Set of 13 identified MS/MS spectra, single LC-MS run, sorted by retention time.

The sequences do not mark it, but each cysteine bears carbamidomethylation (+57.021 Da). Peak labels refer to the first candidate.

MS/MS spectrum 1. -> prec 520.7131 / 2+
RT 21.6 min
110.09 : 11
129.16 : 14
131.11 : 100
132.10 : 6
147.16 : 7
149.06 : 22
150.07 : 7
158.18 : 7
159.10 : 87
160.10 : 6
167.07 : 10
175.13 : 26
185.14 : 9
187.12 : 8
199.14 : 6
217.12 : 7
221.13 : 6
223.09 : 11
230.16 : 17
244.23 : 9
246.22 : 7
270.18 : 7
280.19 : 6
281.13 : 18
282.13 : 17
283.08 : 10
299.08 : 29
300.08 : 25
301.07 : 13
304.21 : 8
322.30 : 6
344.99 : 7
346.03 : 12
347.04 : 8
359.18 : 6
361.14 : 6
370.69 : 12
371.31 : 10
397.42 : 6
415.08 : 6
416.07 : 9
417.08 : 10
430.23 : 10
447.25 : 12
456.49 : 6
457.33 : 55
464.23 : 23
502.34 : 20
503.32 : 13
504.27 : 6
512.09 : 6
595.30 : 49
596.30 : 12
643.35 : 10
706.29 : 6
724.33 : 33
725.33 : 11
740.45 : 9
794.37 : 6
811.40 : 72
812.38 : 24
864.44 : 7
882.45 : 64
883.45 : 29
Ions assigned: 175.13 y1 +R, 304.21 y2 +E, 464.23 y3 +C, 595.30 y4 +M, 724.33 y5 +E, 811.40 y6 +S, 882.45 y7 +A, 159.10 b2 +SA, 230.16 b3 +A, 158.18 y1-NH3, 447.25 y3-NH3, 706.29 y5-H2O, 794.37 y6-NH3, 864.44 y7-H2O, 299.08 b4-H2O, 131.11 a2, 596.30 y4 iso1, 725.33 y5 iso1, 812.38 y6 iso1, 883.45 y7 iso1
Assignment: SAASEMCER
Match confidence: 99%
Also possible: none
Precursor error: +5.2 ppm
Matched intensity: 57%
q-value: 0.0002
Precursor neutral mass: 1039.412 Da

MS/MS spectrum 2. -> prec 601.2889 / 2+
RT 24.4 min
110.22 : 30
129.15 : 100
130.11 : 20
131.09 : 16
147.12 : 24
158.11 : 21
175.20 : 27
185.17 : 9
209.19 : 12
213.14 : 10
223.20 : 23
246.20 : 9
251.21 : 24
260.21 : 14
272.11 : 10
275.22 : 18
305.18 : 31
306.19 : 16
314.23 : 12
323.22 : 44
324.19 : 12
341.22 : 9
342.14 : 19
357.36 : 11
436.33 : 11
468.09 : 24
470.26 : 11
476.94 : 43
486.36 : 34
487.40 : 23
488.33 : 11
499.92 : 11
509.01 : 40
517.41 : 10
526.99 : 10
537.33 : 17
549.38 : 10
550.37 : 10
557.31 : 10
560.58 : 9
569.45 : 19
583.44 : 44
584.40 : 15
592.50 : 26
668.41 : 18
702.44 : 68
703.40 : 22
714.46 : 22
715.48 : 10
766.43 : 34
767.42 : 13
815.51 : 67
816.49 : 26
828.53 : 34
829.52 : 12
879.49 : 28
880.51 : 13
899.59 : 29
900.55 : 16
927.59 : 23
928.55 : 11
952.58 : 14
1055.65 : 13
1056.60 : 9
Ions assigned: 175.20 y1 +R, 550.37 y4 +EVM(ox), 766.43 y6 +TD, 879.49 y7 +L, 509.01 y8 2+ +H, 323.22 b3 +NAH, 436.33 b4 +L, 537.33 b5 +T, 305.18 b3-H2O, 158.11 a2 or y1-NH3, 592.50 p-H2O 2+, 110.22 imm. H, 767.42 y6 iso1
Assignment: NAHLTDEVM(ox)R
Match confidence: 99%
Also possible: none
Precursor error: +6.3 ppm
Matched intensity: 24%
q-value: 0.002
Precursor neutral mass: 1200.563 Da

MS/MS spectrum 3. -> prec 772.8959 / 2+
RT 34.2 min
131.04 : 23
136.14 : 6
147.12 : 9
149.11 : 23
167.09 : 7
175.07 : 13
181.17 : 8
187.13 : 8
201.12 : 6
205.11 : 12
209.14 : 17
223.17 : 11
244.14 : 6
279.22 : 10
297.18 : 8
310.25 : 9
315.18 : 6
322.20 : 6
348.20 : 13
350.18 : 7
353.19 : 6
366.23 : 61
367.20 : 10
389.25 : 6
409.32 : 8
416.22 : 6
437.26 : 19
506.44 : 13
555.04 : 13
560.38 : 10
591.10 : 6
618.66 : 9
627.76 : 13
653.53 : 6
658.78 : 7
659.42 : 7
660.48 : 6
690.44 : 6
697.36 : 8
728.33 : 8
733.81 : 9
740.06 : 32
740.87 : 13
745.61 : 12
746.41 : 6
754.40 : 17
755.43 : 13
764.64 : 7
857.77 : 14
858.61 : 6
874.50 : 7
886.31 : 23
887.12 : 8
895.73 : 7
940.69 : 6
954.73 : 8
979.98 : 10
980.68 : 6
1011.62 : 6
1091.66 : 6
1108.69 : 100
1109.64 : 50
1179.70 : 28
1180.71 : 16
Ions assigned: 175.07 y1 +R, 389.25 y3 +TL, 745.61 y6 +NLE, 874.50 y7 +E, 1011.62 y8 +H, 1108.69 y9 +P, 555.04 y9 2+, 1179.70 y10 +A, 366.23 b3 +DIH, 437.26 b4 +A, 1091.66 y9-NH3, 348.20 b3-H2O, 201.12 a2, 409.32 a4, 506.44 y8 2+ or a5, 367.20 b3 iso1, 746.41 y6 iso1, 1109.64 y9 iso1, 1180.71 y10 iso1
Assignment: DIHAPHENLETLR
Match confidence: 99%
Also possible: none
Precursor error: +1.9 ppm
Matched intensity: 47%
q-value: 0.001
Precursor neutral mass: 1543.777 Da

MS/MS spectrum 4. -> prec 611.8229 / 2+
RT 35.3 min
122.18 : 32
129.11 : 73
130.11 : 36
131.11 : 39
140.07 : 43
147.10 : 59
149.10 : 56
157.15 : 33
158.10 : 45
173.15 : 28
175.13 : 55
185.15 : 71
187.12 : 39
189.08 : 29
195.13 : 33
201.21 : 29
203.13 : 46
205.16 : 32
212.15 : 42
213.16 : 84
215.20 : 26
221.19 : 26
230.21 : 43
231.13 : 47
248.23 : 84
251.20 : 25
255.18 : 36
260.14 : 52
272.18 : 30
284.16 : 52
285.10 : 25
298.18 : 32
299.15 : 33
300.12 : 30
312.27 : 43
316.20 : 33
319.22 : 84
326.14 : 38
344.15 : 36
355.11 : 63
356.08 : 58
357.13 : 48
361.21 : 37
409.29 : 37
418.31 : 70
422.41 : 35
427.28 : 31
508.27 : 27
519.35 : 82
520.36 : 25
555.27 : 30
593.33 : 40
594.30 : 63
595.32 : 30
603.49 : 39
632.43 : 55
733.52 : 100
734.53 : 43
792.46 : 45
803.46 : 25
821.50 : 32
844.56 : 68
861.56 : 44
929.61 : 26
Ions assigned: 147.10 y1 +K, 248.23 y2 +T, 319.22 y3 +A, 418.31 y4 +V, 519.35 y5 +T, 260.14 y5 2+, 632.43 y6 +L, 733.52 y7 +T, 861.56 y8 +Q, 231.13 b2 +ET, 129.11 y1-H2O, 251.20 y5-H2O 2+, 213.16 b2-H2O, 344.15 b3-H2O, 203.13 a2, 520.36 y5 iso1, 734.53 y7 iso1
Assignment: ETMQTLTVATK
Match confidence: 99%
Also possible: none
Precursor error: +3.1 ppm
Matched intensity: 36%
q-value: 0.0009
Precursor neutral mass: 1221.631 Da

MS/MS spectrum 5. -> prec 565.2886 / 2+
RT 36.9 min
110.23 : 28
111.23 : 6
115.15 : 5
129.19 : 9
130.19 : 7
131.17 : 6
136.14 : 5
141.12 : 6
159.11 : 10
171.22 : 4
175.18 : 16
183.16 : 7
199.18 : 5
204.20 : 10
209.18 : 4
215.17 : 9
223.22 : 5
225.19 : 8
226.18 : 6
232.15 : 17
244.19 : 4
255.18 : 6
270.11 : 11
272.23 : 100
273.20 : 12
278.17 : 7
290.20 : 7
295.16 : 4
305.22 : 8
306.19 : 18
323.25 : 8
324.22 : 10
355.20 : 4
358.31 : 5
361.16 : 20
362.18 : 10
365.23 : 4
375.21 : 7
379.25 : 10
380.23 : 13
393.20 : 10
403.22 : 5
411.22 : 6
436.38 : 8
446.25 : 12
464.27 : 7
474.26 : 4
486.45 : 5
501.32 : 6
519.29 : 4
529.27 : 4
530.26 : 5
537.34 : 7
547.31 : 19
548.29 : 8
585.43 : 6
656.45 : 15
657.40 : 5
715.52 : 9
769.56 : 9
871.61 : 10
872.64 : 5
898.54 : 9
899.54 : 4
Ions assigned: 175.18 y1 +R, 272.23 y2 +P, 486.45 y4 +VD, 585.43 y5 +V, 656.45 y6 +A, 769.56 y7 +I, 898.54 y8 +E, 232.15 b2 +AC, 361.16 b3 +E, 474.26 b4 +I, 255.18 y2-NH3, 204.20 a2, 446.25 a4, 657.40 y6 iso1, 899.54 y8 iso1
Assignment: ACEIAVVDPR
Match confidence: 99%
Also possible: none
Precursor error: +2.6 ppm
Matched intensity: 38%
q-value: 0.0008
Precursor neutral mass: 1128.563 Da

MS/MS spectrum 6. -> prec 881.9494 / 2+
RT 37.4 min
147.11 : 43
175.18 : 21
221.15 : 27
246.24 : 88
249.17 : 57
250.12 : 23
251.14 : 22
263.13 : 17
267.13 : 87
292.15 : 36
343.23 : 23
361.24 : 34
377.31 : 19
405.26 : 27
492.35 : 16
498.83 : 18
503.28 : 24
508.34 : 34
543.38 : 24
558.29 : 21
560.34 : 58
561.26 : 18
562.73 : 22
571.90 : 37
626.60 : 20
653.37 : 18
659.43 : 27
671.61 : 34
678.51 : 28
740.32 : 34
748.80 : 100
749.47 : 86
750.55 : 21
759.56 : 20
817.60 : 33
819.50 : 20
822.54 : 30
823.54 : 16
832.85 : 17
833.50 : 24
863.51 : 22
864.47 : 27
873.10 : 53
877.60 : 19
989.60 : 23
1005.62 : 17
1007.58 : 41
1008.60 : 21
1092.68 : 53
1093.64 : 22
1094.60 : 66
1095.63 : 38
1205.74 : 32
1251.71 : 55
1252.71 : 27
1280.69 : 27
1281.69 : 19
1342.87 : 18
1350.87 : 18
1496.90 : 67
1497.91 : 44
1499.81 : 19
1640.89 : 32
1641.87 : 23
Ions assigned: 147.11 y1 +K, 246.24 y2 +V, 361.24 y3 +D, 508.34 y4 +F, 678.51 y6 +GL, 749.47 y7 +A, 877.60 y8 +Q, 1005.62 y9 +Q, 503.28 y9 2+, 1092.68 y10 +S, 1205.74 y11 +L, 1342.87 y12 +H, 1496.90 y14 +PG, 817.60 y15 2+ +H, 267.13 b2 +EH, 558.29 b5 +PGH, 543.38 b10 2+, 571.90 b11 2+ +G, 759.56 b14 2+ +LFD, 343.23 y3-H2O, 249.17 b2-H2O, 653.37 b6-H2O, 740.32 b7-H2O, 1499.81 b14-H2O, 873.10 p-H2O 2+, 750.55 y7 iso1, 1093.64 y10 iso1, 1497.91 y14 iso1
Assignment: EHPGHLSQQAGLFDVK
Match confidence: 99%
Also possible: none
Precursor error: +2.5 ppm
Matched intensity: 50%
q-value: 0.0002
Precursor neutral mass: 1761.884 Da

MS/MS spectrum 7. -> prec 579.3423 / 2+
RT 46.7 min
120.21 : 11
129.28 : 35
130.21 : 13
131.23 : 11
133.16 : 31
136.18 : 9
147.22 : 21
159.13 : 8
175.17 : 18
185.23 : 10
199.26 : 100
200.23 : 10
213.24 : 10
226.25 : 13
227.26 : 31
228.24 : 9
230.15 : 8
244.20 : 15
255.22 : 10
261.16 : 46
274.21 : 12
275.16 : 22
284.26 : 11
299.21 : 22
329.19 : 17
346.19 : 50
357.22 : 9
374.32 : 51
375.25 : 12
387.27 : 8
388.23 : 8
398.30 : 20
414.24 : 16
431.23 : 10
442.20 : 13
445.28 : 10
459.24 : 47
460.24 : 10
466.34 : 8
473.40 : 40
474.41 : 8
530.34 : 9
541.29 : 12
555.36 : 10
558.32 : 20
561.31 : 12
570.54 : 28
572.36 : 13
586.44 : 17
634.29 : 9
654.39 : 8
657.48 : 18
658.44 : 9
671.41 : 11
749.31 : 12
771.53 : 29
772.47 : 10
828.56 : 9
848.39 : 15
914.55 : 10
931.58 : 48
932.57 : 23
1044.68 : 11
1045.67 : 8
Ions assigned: 147.22 y1 +K, 261.16 y2 +N, 374.32 y3 +L, 473.40 y4 +V, 586.44 y5 +L, 657.48 y6 +A, 771.53 y7 +N, 931.58 y8 +C, 466.34 y8 2+, 1044.68 y9 +L, 227.26 b2 +IL, 387.27 b3 +C, 572.36 b5 +NA, 129.28 y1-H2O, 244.20 y2-NH3, 914.55 y8-NH3, 555.36 b5-NH3, 199.26 a2, 570.54 p-H2O 2+, 375.25 y3 iso1, 474.41 y4 iso1, 658.44 y6 iso1, 772.47 y7 iso1, 932.57 y8 iso1, 1045.67 y9 iso1
Assignment: ILCNALVLNK
Match confidence: 99%
Also possible: none
Precursor error: +5.4 ppm
Matched intensity: 52%
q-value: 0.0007
Precursor neutral mass: 1156.670 Da

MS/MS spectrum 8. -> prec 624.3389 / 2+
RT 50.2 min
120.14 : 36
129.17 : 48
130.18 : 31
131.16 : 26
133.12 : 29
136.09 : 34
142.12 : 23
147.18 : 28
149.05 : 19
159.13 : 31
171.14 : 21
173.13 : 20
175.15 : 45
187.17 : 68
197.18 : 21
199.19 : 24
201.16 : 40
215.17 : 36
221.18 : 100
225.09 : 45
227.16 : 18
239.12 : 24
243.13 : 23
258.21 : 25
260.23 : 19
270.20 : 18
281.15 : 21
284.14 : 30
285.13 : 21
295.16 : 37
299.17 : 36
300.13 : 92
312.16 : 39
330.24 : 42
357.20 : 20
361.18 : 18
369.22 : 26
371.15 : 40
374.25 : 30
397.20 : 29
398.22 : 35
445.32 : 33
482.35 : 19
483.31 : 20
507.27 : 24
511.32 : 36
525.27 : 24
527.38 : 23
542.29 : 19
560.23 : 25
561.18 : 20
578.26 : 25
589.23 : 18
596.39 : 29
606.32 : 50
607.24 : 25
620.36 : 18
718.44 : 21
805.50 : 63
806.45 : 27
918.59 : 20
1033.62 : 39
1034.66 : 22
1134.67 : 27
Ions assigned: 147.18 y1 +K, 260.23 y2 +L, 374.25 y3 +N, 445.32 y4 +A, 718.44 y6 +CL, 805.50 y7 +S, 918.59 y8 +I, 1033.62 y9 +D, 1134.67 y10 +T, 215.17 b2 +IT, 330.24 b3 +D, 129.17 y1-H2O, 243.13 y2-NH3, 357.20 y3-NH3, 197.18 b2-H2O, 312.16 b3-H2O, 187.17 a2, 806.45 y7 iso1, 1034.66 y9 iso1
Assignment: ITDISCLANLK
Match confidence: 99%
Also possible: none
Precursor error: +3.3 ppm
Matched intensity: 31%
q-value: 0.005
Precursor neutral mass: 1246.663 Da

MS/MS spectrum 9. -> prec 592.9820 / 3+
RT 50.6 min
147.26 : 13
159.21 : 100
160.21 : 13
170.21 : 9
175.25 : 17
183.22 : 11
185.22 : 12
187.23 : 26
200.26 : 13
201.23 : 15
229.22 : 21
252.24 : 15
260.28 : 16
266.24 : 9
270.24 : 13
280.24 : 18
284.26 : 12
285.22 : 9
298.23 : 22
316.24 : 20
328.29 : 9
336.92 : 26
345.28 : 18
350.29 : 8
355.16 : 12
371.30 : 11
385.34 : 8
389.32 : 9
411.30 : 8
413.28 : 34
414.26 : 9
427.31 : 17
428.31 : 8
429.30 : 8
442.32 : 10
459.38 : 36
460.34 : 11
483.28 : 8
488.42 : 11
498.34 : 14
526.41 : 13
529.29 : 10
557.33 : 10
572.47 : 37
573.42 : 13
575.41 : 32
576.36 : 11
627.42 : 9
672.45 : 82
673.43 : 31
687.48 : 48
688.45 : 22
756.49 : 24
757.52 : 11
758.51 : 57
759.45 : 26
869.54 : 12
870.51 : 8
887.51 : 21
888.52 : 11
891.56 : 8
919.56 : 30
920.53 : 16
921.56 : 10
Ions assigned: 147.26 y1 +K, 260.28 y2 +L, 389.32 y3 +E, 488.42 y4 +V, 575.41 y5 +S, 672.45 y6 +P, 336.92 y6 2+, 200.26 b2 +KA, 328.29 b3 +Q, 498.34 b5 +LG, 627.42 b6 +E, 756.49 b7 +E, 919.56 b8 +Y, 371.30 y3-H2O, 183.22 b2-NH3, 159.21 imm. W, 576.36 y5 iso1, 673.43 y6 iso1, 757.52 b7 iso1, 920.53 b8 iso1
Assignment: KAQLGEEYWPSVELK
Match confidence: 99%
Also possible: none
Precursor error: +8.3 ppm
Matched intensity: 40%
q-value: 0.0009
Precursor neutral mass: 1775.924 Da

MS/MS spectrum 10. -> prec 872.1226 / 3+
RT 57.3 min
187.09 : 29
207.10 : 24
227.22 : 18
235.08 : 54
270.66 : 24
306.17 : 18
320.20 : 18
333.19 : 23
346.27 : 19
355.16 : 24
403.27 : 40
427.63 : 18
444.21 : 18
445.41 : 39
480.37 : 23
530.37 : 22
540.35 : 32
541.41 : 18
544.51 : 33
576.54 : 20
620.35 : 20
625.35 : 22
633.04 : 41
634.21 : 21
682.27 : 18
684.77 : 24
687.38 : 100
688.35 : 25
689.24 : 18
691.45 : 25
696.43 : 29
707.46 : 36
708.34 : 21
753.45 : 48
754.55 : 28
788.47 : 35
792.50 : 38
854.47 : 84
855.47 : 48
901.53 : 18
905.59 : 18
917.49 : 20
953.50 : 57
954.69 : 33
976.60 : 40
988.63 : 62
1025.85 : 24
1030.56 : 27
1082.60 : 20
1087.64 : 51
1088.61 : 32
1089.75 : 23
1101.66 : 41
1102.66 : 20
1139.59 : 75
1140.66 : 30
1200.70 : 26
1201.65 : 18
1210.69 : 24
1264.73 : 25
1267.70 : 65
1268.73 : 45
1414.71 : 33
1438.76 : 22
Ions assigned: 346.27 y3 +GNR, 403.27 y4 +G, 540.35 y5 +H, 270.66 y5 2+, 320.20 y6 2+ +V, 696.43 y7 +G, 753.45 y8 +G, 854.47 y9 +T, 953.50 y10 +V, 1082.60 y11 +E, 1139.59 y12 +G, 1210.69 y13 +A, 1267.70 y14 +G, 1414.71 y15 +F, 707.46 b7, 917.49 b9 +PI, 1030.56 b10 +L, 1087.64 b11 +G, 544.51 b11 2+, 1200.70 b12 +L, 988.63 b21 2+, 625.35 y14-H2O 2+, 708.34 b7 iso1, 754.55 y8 iso1, 855.47 y9 iso1, 1088.61 b11 iso1, 1140.66 y12 iso1, 1201.65 b12 iso1, 1268.73 y14 iso1
Assignment: APLSHSNPILGLFGAGEVTGGVHGGNR
Match confidence: 99%
Also possible: none
Precursor error: +1.8 ppm
Matched intensity: 52%
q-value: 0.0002
Precursor neutral mass: 2613.346 Da

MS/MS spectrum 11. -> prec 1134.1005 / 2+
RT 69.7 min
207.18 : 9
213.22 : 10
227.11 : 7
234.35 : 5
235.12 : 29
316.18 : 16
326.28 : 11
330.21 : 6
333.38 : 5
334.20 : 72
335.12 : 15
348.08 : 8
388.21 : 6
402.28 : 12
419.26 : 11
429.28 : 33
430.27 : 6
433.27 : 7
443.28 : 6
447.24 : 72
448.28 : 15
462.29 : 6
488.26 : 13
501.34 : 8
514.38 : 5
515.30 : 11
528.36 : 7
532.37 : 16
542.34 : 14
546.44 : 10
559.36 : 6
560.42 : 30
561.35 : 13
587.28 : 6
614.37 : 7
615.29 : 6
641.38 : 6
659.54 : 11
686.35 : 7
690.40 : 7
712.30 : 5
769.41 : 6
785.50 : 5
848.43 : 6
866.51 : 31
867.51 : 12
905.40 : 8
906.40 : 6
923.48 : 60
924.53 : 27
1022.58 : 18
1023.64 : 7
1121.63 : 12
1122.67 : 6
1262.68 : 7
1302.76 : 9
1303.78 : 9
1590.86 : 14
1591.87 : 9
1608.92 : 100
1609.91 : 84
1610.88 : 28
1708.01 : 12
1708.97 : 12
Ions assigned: 234.35 y2 +SK, 462.29 y4 +DL, 712.30 y6 +SY, 769.41 y7 +G, 866.51 y8 +P, 923.48 y9 +G, 1022.58 y10 +V, 1121.63 y11 +V, 1608.92 y16, 1708.01 y17 +V, 235.12 b2 +SF, 334.20 b3 +V, 447.24 b4 +L, 560.42 b5 +L, 659.54 b6 +V, 330.21 y3-NH3, 848.43 y8-H2O, 905.40 y9-H2O, 1590.86 y16-H2O, 316.18 b3-H2O, 429.28 b4-H2O, 542.34 b5-H2O, 641.38 b6-H2O, 207.18 a2, 419.26 a4, 532.37 a5, 448.28 b4 iso1, 561.35 b5 iso1, 867.51 y8 iso1, 924.53 y9 iso1, 1023.64 y10 iso1, 1122.67 y11 iso1, 1591.87 y16-H2O iso1, 1609.91 y16 iso1, 1708.97 y17 iso1
Assignment: SFVLLVPSTSDVVGPGSYDLSK
Match confidence: 99%
Also possible: none
Precursor error: +5.8 ppm
Matched intensity: 76%
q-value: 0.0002
Precursor neutral mass: 2266.186 Da

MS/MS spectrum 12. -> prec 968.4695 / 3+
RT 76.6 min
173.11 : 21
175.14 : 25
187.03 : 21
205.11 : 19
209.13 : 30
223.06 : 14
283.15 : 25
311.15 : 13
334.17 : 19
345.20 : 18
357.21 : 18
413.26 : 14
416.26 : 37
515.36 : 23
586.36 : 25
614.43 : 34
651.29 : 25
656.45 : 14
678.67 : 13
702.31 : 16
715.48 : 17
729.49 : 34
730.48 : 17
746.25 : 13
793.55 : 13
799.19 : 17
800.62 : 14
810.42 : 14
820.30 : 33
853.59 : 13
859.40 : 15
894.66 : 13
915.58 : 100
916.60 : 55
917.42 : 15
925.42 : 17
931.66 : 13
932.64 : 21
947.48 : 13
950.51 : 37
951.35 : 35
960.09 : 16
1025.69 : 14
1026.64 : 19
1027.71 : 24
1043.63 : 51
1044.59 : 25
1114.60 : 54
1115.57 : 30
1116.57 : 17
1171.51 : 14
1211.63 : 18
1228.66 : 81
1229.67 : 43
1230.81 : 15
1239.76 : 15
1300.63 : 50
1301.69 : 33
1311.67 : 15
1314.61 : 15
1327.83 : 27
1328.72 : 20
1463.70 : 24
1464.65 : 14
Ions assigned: 175.14 y1 +R, 416.26 y4 +AGI, 515.36 y5 +V, 614.43 y6 +V, 729.49 y7 +D, 915.58 y9 +GE, 1043.63 y10 +Q, 1114.60 y11 +A, 1228.66 y12 +N, 1327.83 y13 +V, 820.30 b8, 1171.51 b11 +FFG, 1300.63 b12 +E, 1463.70 b13 +Y, 1026.64 y10-NH3, 1211.63 y12-NH3, 793.55 y15-H2O 2+, 960.09 y18-H2O 2+, 950.51 b9-NH3, 345.20 y3 or a4, 730.48 y7 iso1, 916.60 y9 iso1, 1044.59 y10 iso1, 1115.57 y11 iso1, 1229.67 y12 iso1, 1301.69 b12 iso1, 1328.72 y13 iso1, 1464.65 b13 iso1
Assignment: SPSTGENFFFGEYLVNAQGEDVVAGIR
Match confidence: 99%
Also possible: none
Precursor error: +3.2 ppm
Matched intensity: 60%
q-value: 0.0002
Precursor neutral mass: 2902.387 Da

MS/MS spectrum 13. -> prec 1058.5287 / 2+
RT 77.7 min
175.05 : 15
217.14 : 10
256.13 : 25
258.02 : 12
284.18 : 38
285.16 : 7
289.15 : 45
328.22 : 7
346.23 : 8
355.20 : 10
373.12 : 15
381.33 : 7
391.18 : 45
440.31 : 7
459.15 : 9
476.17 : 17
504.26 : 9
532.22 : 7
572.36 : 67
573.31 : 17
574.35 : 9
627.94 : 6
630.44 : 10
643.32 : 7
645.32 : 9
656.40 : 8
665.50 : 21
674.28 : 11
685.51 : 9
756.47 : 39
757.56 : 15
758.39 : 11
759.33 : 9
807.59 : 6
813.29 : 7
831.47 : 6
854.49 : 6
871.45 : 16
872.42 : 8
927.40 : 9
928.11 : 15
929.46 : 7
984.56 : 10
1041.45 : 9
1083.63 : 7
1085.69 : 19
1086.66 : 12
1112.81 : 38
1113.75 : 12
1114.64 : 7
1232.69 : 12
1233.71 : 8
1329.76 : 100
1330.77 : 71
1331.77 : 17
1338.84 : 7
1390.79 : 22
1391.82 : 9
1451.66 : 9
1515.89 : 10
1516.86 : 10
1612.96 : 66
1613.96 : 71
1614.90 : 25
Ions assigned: 289.15 y3 +GGR, 572.36 y6 +PAD, 685.51 y7 +I, 756.47 y8 +A, 871.45 y9 +D, 984.56 y10 +L, 1085.69 y11 +T, 1232.69 y12 +F, 1329.76 y13 +P, 665.50 y13 2+, 1515.89 y14 +W, 1612.96 y15 +P, 391.18 b4, 504.26 b5 +I, 656.40 y13-H2O 2+, 258.02 b3-H2O, 373.12 b4-H2O, 1516.86 a14, 175.05 b2 or y1, 757.56 y8 iso1, 872.42 y9 iso1, 1086.66 y11 iso1, 1233.71 y12 iso1, 1330.77 y13 iso1
Assignment: SSTDIPWPFTLDAIPADGGR
Match confidence: 99%
Also possible: none
Precursor error: +7.4 ppm
Matched intensity: 55%
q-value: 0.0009
Precursor neutral mass: 2115.043 Da

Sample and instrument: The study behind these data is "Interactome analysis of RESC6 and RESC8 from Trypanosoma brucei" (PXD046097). Species sampled: Trypanosoma brucei. Experimental condition: strain: procyclic form 29-13; material: mitochondrial extract; extract: streptavidin pulldown of biotinylated proteins; genotype: RESC8-TurboID, RESC14 RNAi. The proteins had been digested by trypsin. Fragment spectra were generated by HCD and measured on Orbitrap Fusion Lumos. Expect fragment mass errors of up to 0.5 m/z.